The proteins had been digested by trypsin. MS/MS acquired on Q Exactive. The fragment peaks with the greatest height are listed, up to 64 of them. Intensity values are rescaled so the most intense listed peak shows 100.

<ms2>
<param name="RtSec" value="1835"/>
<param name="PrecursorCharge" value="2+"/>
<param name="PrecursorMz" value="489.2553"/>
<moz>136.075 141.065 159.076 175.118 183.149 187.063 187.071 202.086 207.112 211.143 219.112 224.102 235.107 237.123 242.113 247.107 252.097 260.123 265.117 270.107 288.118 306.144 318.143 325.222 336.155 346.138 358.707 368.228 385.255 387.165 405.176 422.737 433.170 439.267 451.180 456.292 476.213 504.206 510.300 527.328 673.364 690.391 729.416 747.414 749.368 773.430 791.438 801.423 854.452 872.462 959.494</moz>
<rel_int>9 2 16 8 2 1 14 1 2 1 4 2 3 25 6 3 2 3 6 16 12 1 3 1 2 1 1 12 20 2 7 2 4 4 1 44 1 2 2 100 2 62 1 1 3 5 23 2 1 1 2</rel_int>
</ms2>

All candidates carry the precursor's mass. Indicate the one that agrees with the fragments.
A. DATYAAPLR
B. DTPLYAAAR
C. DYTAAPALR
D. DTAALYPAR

A; DATYAAPLR.

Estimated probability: 99%
Labelled peaks: {"136.075": "Imm-Y", "159.076": "a2", "175.118": "y1", "183.149": "internal-PL-CO", "187.071": "b2", "207.112": "internal-YA-CO", "211.143": "internal-PL", "235.107": "internal-YA", "237.123": "internal-TY-CO", "247.107": "internal-TY-H2O", "260.123": "a3", "265.117": "internal-TY", "270.107": "b3-H2O", "288.118": "b3", "306.144": "internal-YAA", "318.143": "internal-ATY-H2O", "336.155": "internal-ATY", "368.228": "y3-NH3", "385.255": "y3", "422.737": "y8-H2O 2+", "433.170": "b4-H2O", "439.267": "y4-NH3", "451.180": "b4", "456.292": "y4", "504.206": "b5-H2O", "510.300": "y5-NH3", "527.328": "y5", "673.364": "y6-NH3", "690.391": "y6", "773.430": "y7-H2O", "791.438": "y7"}